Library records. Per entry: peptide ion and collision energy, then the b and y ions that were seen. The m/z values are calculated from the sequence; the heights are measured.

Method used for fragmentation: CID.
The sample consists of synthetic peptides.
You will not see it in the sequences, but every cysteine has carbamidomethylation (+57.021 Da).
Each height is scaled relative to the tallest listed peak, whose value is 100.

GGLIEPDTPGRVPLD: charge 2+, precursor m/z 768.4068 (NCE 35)
228.13/2.1 <b3>
341.22/6.2 <b4>
344.18/18.6 <y3>
377.22/1.0 <y7++>
443.25/7.2 <y4>
470.26/18.6 <b5>
533.78/7.2 <y10++>
547.29/1.0 <b11++>
567.31/4.1 <b6>
596.82/4.1 <b12++>
598.30/6.2 <y11++>
599.35/3.1 <y5>
645.35/12.4 <b13++>
654.84/7.2 <y12++>
656.37/3.1 <y6>
682.34/4.1 <b7>
701.89/52.6 <b14++>
711.39/12.4 <y13++>
739.90/33.0 <y14++>
753.43/25.8 <y7>
783.39/11.3 <b8>
854.47/8.2 <y8>
880.44/2.1 <b9>
937.46/2.1 <b10>
969.50/4.1 <y9>
1066.55/100.0 <y10>
1093.56/8.2 <b11>
1192.63/45.4 <b12>
1195.60/20.6 <y11>
1308.68/2.1 <y12>

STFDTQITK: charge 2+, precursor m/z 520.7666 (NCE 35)
147.11/2.0 <y1>
189.09/23.0 <b2>
248.16/10.0 <y2>
336.16/3.0 <b3>
353.19/19.0 <y6++>
361.24/6.0 <y3>
426.73/43.0 <y7++>
451.18/6.0 <b4>
477.25/8.0 <y8++>
489.30/11.0 <y4>
552.23/4.0 <b5>
590.35/16.0 <y5>
680.29/3.0 <b6>
705.38/39.0 <y6>
793.37/7.0 <b7>
852.45/100.0 <y7>
894.42/6.0 <b8>

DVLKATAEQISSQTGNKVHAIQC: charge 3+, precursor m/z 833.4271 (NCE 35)
307.11/10.0 <y2>
328.19/4.0 <b3>
414.73/1.0 <b8++>
420.19/6.0 <y3>
456.28/3.0 <b4>
478.76/3.0 <b9++>
485.25/2.0 <y8++>
491.23/6.0 <y4>
513.76/2.0 <y9++>
527.32/9.0 <b5>
535.30/4.0 <b10++>
564.28/3.0 <y10++>
578.81/4.0 <b11++>
622.33/3.0 <b12++>
628.29/25.0 <y5>
671.83/6.0 <y12++>
686.36/1.0 <b13++>
699.40/5.0 <b7>
715.35/8.0 <y13++>
727.36/8.0 <y6>
736.88/11.0 <b14++>
765.39/10.0 <b15++>
771.89/4.0 <y14++>
822.42/3.0 <b16++>
855.45/7.0 <y7>
886.46/2.0 <b17++>
900.44/9.0 <y16++>
935.96/33.0 <y17++>
956.50/17.0 <b9>
969.49/6.0 <y8>
986.48/42.0 <y18++>
1004.53/44.0 <b19++>
1022.00/86.0 <y19++>
1026.51/19.0 <y9>
1040.05/35.0 <b20++>
1069.59/16.0 <b10>
1086.05/31.0 <y20++>
1096.59/100.0 <b21++>
1127.56/11.0 <y10>
1142.59/10.0 <y21++>
1156.62/5.0 <b11>
1160.62/11.0 <b22++>
1243.65/3.0 <b12>
1255.62/1.0 <y11>
1342.65/3.0 <y12>
1371.71/3.0 <b13>
1429.69/6.0 <y13>
1472.76/2.0 <b14>
1643.82/1.0 <b16>

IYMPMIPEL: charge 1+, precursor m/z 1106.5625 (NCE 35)
358.20/3.0 <y3>
471.28/2.0 <y4>
505.25/3.0 <b4>
602.32/2.0 <y5>
636.29/11.0 <b5>
699.37/9.0 <y6>
749.37/40.0 <b6>
830.42/3.0 <y7>
846.43/15.0 <b7>
975.47/100.0 <b8>
993.48/12.0 <y8>

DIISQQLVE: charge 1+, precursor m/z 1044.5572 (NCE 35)
429.23/2.0 <b4>
488.27/6.0 <y4>
557.29/5.0 <b5>
685.35/8.0 <b6>
703.36/5.0 <y6>
798.44/38.0 <b7>
816.45/1.0 <y7>
897.50/92.0 <b8>
929.53/100.0 <y8>

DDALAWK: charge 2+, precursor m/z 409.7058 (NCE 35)
147.11/16.0 <y1>
231.06/56.0 <b2>
259.16/2.0 <y4++>
294.68/2.0 <y5++>
302.10/71.0 <b3>
333.19/22.0 <y2>
352.19/3.0 <y6++>
404.23/68.0 <y3>
415.18/6.0 <b4>
486.22/12.0 <b5>
517.31/62.0 <y4>
588.35/100.0 <y5>
672.30/9.0 <b6>
703.38/3.0 <y6>

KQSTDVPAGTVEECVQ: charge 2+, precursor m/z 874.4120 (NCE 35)
406.18/2.0 <y3>
535.22/2.0 <y4>
560.27/5.0 <b5>
659.34/81.0 <b6>
664.26/4.0 <y5>
751.84/6.0 <b14++>
756.39/5.0 <b7>
763.33/6.0 <y6>
801.38/23.0 <b15++>
827.43/9.0 <b8>
864.38/1.0 <y7>
884.45/1.0 <b9>
921.40/6.0 <y8>
985.49/9.0 <b10>
992.44/2.0 <y9>
1084.56/11.0 <b11>
1089.49/100.0 <y10>
1188.56/6.0 <y11>
1213.61/6.0 <b12>
1303.58/1.0 <y12>
1342.65/6.0 <b13>
1491.66/2.0 <y14>
1502.68/3.0 <b14>
1601.75/4.0 <b15>

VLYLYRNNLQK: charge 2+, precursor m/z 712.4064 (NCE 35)
213.16/8.0 <b2>
275.17/7.0 <y2>
376.22/22.0 <b3>
388.26/6.0 <y3>
404.74/1.0 <b6++>
461.76/7.0 <b7++>
468.26/3.0 <y7++>
489.31/5.0 <b4>
502.30/5.0 <y4>
518.78/7.0 <b8++>
524.80/20.0 <y8++>
575.32/7.0 <b9++>
606.33/100.0 <y9++>
616.34/11.0 <y5>
639.35/4.0 <b10++>
652.37/2.0 <b5>
662.87/33.0 <y10++>
772.44/20.0 <y6>
808.47/14.0 <b6>
922.51/8.0 <b7>
935.51/43.0 <y7>
1036.56/20.0 <b8>
1048.59/25.0 <y8>
1149.64/55.0 <b9>
1211.65/26.0 <y9>
1277.70/42.0 <b10>

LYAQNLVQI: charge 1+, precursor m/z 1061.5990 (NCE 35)
348.19/2.0 <b3>
476.25/6.0 <b4>
586.36/12.0 <y5>
590.29/12.0 <b5>
703.38/26.0 <b6>
714.41/18.0 <y6>
785.45/100.0 <y7>
802.45/82.0 <b7>
930.50/64.0 <b8>
948.51/2.0 <y8>